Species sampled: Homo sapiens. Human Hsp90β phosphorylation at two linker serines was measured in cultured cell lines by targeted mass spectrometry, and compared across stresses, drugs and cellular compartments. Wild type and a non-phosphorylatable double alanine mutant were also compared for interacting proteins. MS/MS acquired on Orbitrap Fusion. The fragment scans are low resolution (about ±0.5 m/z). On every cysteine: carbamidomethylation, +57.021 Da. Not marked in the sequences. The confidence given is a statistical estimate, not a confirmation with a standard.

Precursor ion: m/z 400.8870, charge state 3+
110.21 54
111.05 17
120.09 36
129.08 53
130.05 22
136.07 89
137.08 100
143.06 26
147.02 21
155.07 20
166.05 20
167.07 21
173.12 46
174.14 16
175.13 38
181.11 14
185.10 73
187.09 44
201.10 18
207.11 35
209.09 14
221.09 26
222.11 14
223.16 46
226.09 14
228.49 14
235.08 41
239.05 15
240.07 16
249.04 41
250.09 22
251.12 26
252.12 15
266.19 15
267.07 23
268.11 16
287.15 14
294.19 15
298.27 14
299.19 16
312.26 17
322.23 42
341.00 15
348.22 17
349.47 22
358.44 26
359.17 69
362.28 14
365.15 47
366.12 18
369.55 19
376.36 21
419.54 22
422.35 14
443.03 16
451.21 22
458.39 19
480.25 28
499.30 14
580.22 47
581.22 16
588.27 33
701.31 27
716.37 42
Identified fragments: 110.21: H immonium, 155.07: b2-NH3, 167.07: y1-H2O, 185.10: y1, 322.23: y2, 359.17: y5 2+, 451.21: y3, 580.22: y4, 581.22: y4 13C, 716.37: y5
Rank 1: NGLSLK(+8)EEHR(+10)
Confidence: confident
Also possible: none found
Molecular formula: C37[13C]12H83N11[15N]6O17; Monoisotopic mass: 1199.6378 Da; Explained intensity: 22%; Protein: DNA-binding protein Ikaros (IKZF1, Q13422); Measured neutral mass: 1199.639 Da